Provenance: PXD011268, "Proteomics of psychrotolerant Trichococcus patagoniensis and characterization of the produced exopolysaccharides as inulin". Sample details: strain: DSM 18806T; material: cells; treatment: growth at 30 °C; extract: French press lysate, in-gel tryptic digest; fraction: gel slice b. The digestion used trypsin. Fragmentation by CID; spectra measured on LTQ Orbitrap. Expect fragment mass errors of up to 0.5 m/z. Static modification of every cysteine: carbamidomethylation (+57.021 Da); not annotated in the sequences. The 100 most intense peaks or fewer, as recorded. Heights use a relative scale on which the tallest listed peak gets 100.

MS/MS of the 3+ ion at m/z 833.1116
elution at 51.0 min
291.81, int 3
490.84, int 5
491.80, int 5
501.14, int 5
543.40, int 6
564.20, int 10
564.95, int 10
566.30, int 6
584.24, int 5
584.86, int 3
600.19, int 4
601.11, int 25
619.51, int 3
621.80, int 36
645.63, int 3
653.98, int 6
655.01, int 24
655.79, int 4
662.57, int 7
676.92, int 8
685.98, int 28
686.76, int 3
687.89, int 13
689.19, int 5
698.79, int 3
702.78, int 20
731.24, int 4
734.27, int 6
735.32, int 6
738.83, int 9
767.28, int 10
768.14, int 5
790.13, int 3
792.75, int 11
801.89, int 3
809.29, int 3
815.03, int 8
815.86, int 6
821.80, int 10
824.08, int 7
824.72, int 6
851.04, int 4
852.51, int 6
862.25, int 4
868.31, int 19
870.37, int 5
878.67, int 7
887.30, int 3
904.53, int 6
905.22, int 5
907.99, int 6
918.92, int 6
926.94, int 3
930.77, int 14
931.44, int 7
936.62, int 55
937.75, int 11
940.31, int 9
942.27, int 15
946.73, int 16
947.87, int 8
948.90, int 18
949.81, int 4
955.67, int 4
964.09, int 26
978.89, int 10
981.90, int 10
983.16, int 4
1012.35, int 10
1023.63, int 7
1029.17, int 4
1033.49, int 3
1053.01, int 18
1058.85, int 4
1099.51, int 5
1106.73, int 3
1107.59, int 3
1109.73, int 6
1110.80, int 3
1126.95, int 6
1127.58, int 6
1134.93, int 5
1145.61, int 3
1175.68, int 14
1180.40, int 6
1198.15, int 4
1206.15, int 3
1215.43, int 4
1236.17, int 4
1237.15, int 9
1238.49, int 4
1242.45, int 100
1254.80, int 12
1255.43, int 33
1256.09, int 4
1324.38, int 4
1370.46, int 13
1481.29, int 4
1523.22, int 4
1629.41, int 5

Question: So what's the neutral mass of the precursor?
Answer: The neutral mass is 2496.313 Da, from (m/z − 1.00728) × 3.

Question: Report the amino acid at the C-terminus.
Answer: It is lysine (K).

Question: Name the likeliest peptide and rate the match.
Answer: MNQQVSYLYQPYNPAILTLIK
Conf.: 99%

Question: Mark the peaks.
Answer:
- y8, 868.31
- y10, 1145.61
- y11, 1242.45
- y11^2+, 621.80
- y12, 1370.46
- y12^2+, 685.98
- y13^2+, 767.28
- y15^2+, 905.22
- y16^2+, 948.90
- b5, 601.11
- b6, 687.89
- b7, 851.04
- b8, 964.09
- b10, 1255.43
- b13, 1629.41
- b17^2+, 1012.35
- b20^2+, 1175.68
- b16-H2O^2+, 946.73
- y10-H2O^2+ or b9^2+, 564.20
- y16-NH3^2+ or y16-H2O^2+, 940.31